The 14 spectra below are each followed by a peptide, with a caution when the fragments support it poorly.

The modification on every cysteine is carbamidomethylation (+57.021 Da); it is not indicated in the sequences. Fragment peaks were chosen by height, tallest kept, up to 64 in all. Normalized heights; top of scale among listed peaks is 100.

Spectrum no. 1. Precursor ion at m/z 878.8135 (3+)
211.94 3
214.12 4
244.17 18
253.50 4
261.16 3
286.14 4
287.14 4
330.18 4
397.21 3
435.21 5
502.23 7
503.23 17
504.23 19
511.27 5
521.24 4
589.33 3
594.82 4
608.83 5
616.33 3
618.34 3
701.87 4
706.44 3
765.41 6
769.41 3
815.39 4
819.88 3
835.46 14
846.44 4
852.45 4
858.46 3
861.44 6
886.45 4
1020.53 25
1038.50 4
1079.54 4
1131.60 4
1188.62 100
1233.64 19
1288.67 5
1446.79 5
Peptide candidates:
1. GHGGTIVNVASLAGLVPAPASPVYTASK - 0.60
Marked peaks: 214.12: int. VN | 589.33: b13++ | 594.82: y12++ | 608.83: b14-H2O++ | 765.41: y7 | 852.45: y8 | 1020.53: y10 | 1188.62: y12 | 1446.79: b16

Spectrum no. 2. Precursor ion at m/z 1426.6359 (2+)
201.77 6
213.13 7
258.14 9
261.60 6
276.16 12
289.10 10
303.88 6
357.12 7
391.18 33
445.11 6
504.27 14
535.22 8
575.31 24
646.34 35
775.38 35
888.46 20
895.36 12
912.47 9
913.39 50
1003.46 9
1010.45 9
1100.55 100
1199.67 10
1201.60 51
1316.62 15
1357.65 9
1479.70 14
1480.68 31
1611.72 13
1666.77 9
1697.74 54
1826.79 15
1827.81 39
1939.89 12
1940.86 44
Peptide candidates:
1. AGSYFCQVIESMYDTPDIEAAIDEK - 0.99
Mods: only the fixed ones | Elemental formula: C124H186N28O45S2 | Matched intensity: 69%
Marked peaks: 258.14: y2-H2O | 276.16: y2 | 289.10: int. CQ | 391.18: y3 | 504.27: y4 | 575.31: y5 | 646.34: y6 | 775.38: y7 | 888.46: y8 | 895.36: b8-H2O | 913.39: b8 | 1100.55: y10 | 1201.60: y11 | 1316.62: y12 | 1479.70: y13 | 1697.74: y15 | 1826.79: y16 | 1939.89: y17

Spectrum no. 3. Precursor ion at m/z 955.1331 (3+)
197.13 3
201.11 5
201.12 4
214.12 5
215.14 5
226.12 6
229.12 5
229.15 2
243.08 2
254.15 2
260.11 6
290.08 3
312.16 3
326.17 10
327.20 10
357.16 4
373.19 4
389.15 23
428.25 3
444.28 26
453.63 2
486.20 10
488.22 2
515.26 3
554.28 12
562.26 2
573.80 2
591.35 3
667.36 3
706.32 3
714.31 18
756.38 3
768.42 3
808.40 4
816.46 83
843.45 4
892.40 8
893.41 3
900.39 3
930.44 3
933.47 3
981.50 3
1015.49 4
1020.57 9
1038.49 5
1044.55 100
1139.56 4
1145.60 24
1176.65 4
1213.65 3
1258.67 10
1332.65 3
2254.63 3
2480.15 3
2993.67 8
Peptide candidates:
1. VCEVFAWCPVELDITPMPQFPSLK - 0.90
Mods: only the fixed ones | Elemental formula: C132H199N29O36S3 | Matched intensity: 73%
Marked peaks: 197.13: int. PV | 201.12: int. SL | 215.14: int. IT | 226.12: int. PQ | 229.12: int. EV | 260.11: b2 | 290.08: int. CE | 326.17: int. PVE | 357.16: int. CPV | 373.19: int. PQF | 389.15: b3 | 444.28: y4 | 486.20: int. CPVE | 488.22: b4 | 554.28: int. PVELD | 591.35: y5 | 667.36: int. PVELDI | 706.32: b6 | 816.46: y7 | 892.40: b7 | 1044.55: y9 | 1145.60: y10 | 1258.67: y11

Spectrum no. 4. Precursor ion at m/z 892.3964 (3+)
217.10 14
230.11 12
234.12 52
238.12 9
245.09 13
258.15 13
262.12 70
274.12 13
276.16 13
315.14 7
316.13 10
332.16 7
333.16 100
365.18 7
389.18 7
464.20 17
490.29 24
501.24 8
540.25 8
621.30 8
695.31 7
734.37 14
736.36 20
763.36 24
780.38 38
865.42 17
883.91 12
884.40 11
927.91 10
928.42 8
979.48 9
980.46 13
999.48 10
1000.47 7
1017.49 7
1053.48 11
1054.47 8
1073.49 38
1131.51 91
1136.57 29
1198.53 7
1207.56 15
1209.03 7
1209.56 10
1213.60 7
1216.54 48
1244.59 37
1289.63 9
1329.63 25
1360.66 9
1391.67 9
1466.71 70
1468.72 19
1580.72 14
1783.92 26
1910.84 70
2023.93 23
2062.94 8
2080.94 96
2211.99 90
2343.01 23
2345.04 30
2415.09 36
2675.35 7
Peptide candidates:
1. NFAMMGLGSGEGGHIYTTDMDTIEK - 0.99
Mods: none | Elemental formula: C113H175N29O40S3 | Matched intensity: 51%
Marked peaks: 234.12: a2 | 245.09: b2-NH3 | 258.15: y2-H2O | 262.12: b2 | 276.16: y2 | 315.14: b3-H2O | 316.13: b3-NH3 | 333.16: b3 | 464.20: b4 | 490.29: y4 | 736.36: y6 | 1053.48: y9 | 1198.53: y10-H2O | 1216.54: y10 | 1329.63: y11 | 1580.72: y14 | 1910.84: y18 | 2023.93: y19 | 2062.94: y20-H2O | 2080.94: y20 | 2211.99: y21 | 2343.01: y22

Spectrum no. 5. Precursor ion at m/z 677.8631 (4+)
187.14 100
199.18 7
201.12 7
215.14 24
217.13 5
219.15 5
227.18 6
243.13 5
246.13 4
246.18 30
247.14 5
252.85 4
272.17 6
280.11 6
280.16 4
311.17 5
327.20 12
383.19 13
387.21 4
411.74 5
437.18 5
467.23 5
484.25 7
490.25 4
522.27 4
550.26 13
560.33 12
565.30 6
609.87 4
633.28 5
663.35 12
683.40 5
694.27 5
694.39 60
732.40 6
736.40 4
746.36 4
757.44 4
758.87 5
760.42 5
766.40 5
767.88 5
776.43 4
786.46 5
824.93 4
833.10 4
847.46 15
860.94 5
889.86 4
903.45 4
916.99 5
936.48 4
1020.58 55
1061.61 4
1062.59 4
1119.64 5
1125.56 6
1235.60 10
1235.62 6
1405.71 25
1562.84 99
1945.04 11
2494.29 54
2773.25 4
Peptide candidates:
1. TISPDHILLALEGLGFQHYIEDVK - 0.90
Mods: none | Elemental formula: C125H194N30O37 | Matched intensity: 41%
Marked peaks: 187.14: a2 | 199.18: int. IL-CO | 201.12: int. IS | 215.14: b2 | 227.18: int. IL | 243.13: int. LE | 246.18: y2 | 437.18: int. SPDH | 490.25: y4 | 732.40: y19+++ | 758.87: y13-H2O++ | 766.40: y6 | 767.88: y13++ | 903.45: y7 | 1061.61: b10 | 1235.60: y10 | 1405.71: y12 | 1945.04: y17 | 2494.29: y22

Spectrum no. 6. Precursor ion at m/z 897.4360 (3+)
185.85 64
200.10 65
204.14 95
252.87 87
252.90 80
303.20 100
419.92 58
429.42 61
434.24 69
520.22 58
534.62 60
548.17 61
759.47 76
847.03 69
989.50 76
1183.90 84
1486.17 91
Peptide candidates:
1. QEECSPGGCLMELAQQLVIIMVGK - 0.60
Marked peaks: 204.14: y2 | 303.20: y3 | 434.24: y4 | 759.47: y7

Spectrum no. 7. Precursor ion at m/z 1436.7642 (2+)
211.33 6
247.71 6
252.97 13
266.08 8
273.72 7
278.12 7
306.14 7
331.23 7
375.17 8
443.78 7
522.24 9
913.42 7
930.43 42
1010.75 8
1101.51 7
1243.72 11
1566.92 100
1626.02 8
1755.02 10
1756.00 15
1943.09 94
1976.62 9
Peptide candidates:
1. AAYSFYNISTSTPLIQLMQDALILAK - 0.60
Marked peaks: 278.12: int. YN | 306.14: b3 | 331.23: y3 | 375.17: b4-H2O | 522.24: b5-H2O | 930.43: b8 | 1243.72: y11 | 1566.92: y14 | 1755.02: y16 | 1943.09: y18

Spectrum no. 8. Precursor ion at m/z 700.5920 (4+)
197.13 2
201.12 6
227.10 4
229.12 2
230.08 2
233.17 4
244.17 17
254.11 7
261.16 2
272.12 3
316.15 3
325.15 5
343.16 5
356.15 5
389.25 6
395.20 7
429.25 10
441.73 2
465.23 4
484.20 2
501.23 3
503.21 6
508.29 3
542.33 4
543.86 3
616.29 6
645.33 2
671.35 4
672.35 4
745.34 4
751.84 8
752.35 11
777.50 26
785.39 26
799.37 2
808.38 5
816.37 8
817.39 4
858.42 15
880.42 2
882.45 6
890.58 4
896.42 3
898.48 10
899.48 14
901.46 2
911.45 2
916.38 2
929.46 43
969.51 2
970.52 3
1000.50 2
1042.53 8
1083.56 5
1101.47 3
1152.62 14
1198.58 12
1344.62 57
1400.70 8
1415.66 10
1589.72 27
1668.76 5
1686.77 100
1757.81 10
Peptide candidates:
1. LPEEFLEALAPSSAPSSGHAYTDGQPK - 0.98
Mods: none | Elemental formula: C124H187N31O43 | Matched intensity: 61%
Marked peaks: 227.10: int. PE | 233.17: int. FL-CO | 244.17: y2 | 254.11: int. PSS-H2O | 261.16: int. FL | 272.12: int. PSS | 343.16: int. APSS | 356.15: int. PEE | 429.25: y4 | 503.21: int. PEEF | 616.29: b5 | 645.33: y6 | 745.34: int. PEEFLE | 751.84: y15++ | 808.38: y7 | 858.42: b7 | 901.46: a8 | 911.45: b8-H2O | 929.46: b8 | 1042.53: b9 | 1344.62: y13 | 1415.66: y14 | 1589.72: y16 | 1668.76: y17-H2O | 1686.77: y17 | 1757.81: y18

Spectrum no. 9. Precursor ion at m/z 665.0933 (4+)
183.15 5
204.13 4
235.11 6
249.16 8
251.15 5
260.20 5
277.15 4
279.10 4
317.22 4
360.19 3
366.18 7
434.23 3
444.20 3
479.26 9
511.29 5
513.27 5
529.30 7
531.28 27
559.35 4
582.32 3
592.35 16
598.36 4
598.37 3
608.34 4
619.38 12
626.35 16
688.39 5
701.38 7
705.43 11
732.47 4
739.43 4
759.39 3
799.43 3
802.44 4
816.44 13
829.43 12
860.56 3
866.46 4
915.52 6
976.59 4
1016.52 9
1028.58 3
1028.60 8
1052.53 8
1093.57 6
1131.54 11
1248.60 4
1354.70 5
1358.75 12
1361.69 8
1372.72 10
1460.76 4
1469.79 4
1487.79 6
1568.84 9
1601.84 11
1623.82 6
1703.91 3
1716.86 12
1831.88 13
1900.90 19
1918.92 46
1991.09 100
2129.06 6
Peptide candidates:
1. IKDATPISDDNESDKLVQELEGLK - 0.99
Mods: none | Elemental formula: C113H189N29O44 | Matched intensity: 38%
Marked peaks: 260.20: y2 | 317.22: y3 | 511.29: b5-H2O | 529.30: b5 | 559.35: y5 | 598.36: a6 | 608.34: b6-H2O | 626.35: b6 | 688.39: y6 | 739.43: b7 | 816.44: y7 | 915.52: y8 | 1016.52: y18++ | 1028.60: y9 | 1358.75: y12 | 1469.79: y13-H2O | 1487.79: y13 | 1601.84: y14 | 1716.86: y15 | 1831.88: y16 | 1900.90: y17-H2O | 1918.92: y17 | 2129.06: y19

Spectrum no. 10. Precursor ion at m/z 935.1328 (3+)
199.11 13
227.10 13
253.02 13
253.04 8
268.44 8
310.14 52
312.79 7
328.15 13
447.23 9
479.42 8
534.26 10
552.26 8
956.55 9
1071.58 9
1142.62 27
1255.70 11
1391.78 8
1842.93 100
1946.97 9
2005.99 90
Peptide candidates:
1. [-17.0265]-QLPETFVYPTMEELADFVVHEVVK - 0.90
Mods: cyclisation to pyroglutamate on the N-terminus | Elemental formula: C131H195N27O39S | Matched intensity: 84%
Marked peaks: 199.11: int. PT | 227.10: int. PE | 310.14: int. PET-H2O | 328.15: int. PET | 534.26: b5-H2O | 552.26: b5 | 956.55: y8 | 1071.58: y9 | 1142.62: y10 | 1255.70: y11 | 1842.93: y16 | 2005.99: y17

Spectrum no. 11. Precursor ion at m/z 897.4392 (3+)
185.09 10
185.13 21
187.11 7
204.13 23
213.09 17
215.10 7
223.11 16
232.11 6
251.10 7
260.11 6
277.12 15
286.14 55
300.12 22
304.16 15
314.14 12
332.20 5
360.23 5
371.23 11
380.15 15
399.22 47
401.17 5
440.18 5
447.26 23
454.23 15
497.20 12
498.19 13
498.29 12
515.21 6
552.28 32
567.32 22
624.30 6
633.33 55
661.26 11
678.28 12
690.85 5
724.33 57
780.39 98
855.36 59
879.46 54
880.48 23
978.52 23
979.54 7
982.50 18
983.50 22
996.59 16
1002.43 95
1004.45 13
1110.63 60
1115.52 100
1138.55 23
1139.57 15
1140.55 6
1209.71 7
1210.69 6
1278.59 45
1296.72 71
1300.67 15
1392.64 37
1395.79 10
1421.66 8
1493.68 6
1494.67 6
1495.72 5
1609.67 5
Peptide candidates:
1. AIFEYTKEPDTGSLCVVFGESGVGK - 0.99
Mods: only the fixed ones | Elemental formula: C120H184N28O40S | Matched intensity: 38%
Marked peaks: 185.13: b2 | 187.11: y2-NH3 | 204.13: y2 | 314.14: int. PDT | 332.20: b3 | 360.23: y4 | 440.18: int. FEY | 447.26: y5 | 624.30: b5 | 633.33: y7 | 780.39: y8 | 879.46: y9 | 978.52: y10 | 982.50: b8 | 983.50: y19++ | 1115.52: y21++ | 1138.55: y11 | 1278.59: b11-NH3 | 1421.66: b13-H2O

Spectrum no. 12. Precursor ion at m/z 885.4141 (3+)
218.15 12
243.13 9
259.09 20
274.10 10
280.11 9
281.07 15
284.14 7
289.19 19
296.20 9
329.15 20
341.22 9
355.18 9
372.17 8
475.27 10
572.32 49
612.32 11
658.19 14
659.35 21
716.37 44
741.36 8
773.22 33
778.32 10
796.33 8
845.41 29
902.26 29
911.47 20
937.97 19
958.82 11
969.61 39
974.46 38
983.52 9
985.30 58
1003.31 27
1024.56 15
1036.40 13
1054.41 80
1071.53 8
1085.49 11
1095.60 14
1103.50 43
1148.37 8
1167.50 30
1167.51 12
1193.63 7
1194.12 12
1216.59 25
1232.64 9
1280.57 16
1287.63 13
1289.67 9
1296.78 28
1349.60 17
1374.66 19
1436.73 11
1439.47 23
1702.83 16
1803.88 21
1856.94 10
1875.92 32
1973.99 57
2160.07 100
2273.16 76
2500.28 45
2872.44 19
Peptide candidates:
1. CFSQSSVEEIISALEEEGSPWAAK - 0.99
Mods: only the fixed ones | Elemental formula: C115H176N28O42S | Matched intensity: 37%
Marked peaks: 218.15: y2 | 274.10: int. EGS | 280.11: a2 | 289.19: y3 | 355.18: int. PWA | 372.17: int. EEI | 475.27: y4 | 572.32: y5 | 659.35: y6 | 716.37: y7 | 778.32: b7-H2O | 796.33: b7 | 845.41: y8 | 974.46: y9 | 1036.40: b9-H2O | 1054.41: b9 | 1085.49: y10-H2O | 1103.50: y10 | 1167.50: b10 | 1216.59: y11 | 1287.63: y12 | 1349.60: b12-H2O | 1374.66: y13

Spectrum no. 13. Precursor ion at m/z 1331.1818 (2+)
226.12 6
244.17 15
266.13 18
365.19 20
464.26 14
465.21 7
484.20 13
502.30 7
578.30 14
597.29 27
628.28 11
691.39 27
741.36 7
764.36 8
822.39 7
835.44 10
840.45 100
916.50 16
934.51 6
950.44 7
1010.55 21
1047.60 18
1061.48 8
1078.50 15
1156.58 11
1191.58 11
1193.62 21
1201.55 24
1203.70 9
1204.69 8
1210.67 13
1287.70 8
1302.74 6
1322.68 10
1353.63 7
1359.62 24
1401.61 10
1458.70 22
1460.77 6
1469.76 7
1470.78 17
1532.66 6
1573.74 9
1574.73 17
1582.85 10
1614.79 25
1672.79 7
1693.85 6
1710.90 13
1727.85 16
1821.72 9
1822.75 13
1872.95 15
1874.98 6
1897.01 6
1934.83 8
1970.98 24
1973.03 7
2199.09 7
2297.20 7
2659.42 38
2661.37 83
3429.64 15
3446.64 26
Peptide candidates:
1. AGHVVNIGSVLGVVGTPFSEIYCASK - 0.90
Mods: only the fixed ones | Elemental formula: C119H189N31O36S | Matched intensity: 42%
Marked peaks: 266.13: b3 | 365.19: b4 | 464.26: b5 | 465.21: y4 | 578.30: b6 | 628.28: y5 | 691.39: b7 | 741.36: y6 | 835.44: b9 | 916.50: b10-H2O | 934.51: b10 | 1047.60: b11 | 1201.55: y10 | 1203.70: b13 | 1302.74: b14 | 1322.68: p-NH3++ | 1359.62: y12 | 1458.70: y13 | 1614.79: y15 | 1727.85: y16 | 1970.98: y19 | 2297.20: y22 | 2661.37: p

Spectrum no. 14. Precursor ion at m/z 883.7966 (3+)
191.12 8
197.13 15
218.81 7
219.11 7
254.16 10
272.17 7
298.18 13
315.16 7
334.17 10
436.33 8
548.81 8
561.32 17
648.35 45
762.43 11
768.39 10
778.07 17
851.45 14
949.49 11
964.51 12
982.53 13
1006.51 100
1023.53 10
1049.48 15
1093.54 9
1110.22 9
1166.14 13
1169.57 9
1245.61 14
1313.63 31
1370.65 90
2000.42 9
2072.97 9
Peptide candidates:
1. LTTPGATGSPVIAIGGSYGGMLSSWIR - 0.90
Mods: none | Elemental formula: C118H189N31O36S | Matched intensity: 66%
Marked peaks: 197.13: b2-H2O | 298.18: b3-H2O | 315.16: int. IGGS | 561.32: y4 | 648.35: y5 | 768.39: b9-H2O | 949.49: y8 | 964.51: b11-H2O | 982.53: b11 | 1006.51: y9 | 1169.57: y10 | 1313.63: y12 | 1370.65: y13

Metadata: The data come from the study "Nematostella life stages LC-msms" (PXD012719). Species sampled: Nematostella vectensis. Enzyme used for proteolysis: trypsin. Data were collected on Q Exactive. Fragment m/z values are singly charged equivalents where a charge could be assigned, and as recorded otherwise.